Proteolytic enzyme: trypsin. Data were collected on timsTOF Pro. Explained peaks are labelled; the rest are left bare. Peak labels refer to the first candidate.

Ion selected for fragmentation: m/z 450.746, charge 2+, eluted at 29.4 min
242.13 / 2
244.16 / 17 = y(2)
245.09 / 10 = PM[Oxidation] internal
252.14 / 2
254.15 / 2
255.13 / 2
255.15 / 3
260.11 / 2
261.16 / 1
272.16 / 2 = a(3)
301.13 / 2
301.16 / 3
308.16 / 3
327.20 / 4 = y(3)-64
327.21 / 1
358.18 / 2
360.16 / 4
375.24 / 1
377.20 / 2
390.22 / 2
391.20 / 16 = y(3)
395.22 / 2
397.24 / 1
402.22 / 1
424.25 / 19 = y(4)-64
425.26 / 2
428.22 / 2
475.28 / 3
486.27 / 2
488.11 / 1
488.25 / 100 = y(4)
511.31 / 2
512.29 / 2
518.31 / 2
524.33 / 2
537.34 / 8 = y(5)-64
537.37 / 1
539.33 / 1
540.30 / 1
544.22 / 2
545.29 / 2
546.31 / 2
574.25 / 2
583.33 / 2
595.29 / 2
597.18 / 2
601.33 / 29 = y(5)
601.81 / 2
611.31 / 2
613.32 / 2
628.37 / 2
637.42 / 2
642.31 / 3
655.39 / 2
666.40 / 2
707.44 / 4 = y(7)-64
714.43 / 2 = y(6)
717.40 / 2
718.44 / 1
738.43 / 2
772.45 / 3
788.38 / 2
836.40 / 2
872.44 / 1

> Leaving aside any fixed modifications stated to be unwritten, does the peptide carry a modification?
Yes. To report: oxidation on M6.

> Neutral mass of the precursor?
The neutral mass is 899.477 Da, from (m/z − 1.00728) × 2.

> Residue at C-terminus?
K, that is, lysine.

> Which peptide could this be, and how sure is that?
EGLLPM[Oxidation]PK
Confidence in the match: very high